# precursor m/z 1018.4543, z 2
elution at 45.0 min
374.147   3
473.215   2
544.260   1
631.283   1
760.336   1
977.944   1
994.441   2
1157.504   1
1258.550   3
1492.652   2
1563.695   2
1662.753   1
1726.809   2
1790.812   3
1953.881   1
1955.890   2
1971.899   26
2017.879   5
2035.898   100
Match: NMQVASFTYSHM[Oxidation]M[Oxidation]SLTR
Estimated probability: 90%
Chemical formula: C85H134N24O28S3
Theoretical neutral mass: 2034.8962 Da
Error: -1.0 ppm
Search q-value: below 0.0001
Observed mass: 2034.894 Da
Peak labels:
b3	374.15
b4	473.22
b6	631.28
b7-H2O	760.34
y8	994.44
y9	1157.50
y10	1258.55
y12	1492.65
y13	1563.70
y14	1662.75
y15-CH4SO	1726.81
y15	1790.81
parent	2035.90

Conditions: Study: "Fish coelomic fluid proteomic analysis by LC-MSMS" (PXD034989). The protease used was trypsin. What were the spectra measured on? timsTOF Pro.